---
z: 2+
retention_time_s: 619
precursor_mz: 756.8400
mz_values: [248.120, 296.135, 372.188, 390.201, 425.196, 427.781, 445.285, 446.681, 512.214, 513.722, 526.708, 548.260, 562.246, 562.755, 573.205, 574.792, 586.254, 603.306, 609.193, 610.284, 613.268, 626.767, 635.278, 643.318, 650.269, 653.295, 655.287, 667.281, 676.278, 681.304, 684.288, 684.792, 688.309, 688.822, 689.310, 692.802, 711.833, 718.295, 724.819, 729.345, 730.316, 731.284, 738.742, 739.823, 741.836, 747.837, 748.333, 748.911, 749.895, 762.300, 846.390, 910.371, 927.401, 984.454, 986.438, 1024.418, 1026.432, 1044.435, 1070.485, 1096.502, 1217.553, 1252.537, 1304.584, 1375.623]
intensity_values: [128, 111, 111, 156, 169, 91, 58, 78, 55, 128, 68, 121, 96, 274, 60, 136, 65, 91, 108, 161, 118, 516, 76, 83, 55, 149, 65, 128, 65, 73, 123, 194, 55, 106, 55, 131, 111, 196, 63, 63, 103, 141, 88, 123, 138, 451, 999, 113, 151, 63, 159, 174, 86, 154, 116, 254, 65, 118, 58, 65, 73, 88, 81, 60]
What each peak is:
  296.135 b3
  372.188 y3-18
  390.201 y3
  425.196 b4-18
  446.681 b8-18^2
  562.246 b10^2
  603.306 y5
  626.767 b11^2
  688.309 y12^2
  747.837 p-18^2
  748.333 p-17^2
  846.390 y7
  910.371 b8
  1024.418 b9
  1070.485 y9
  1217.553 y10
  1252.537 b11
  1304.584 y11
  1375.623 y12
Putative IDs:
- HASFSHQDNVENK, 99%
Mods: none
Chemical formula: C63H93N21O23
Precursor error: -6.5 ppm
Intensity explained: 44%
Observed mass: 1511.665 Da
Order not fixed by the main ion series: S5-H6, Q7-D8, N12-K13

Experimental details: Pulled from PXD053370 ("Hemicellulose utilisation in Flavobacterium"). Organism: Flavobacterium sp. F52. Sample conditions: strain: DSM2064 (UW101); material: whole cells; medium: minimal A medium with glucose. The peptides come from proteins digested with trypsin. Data were collected on Orbitrap Fusion.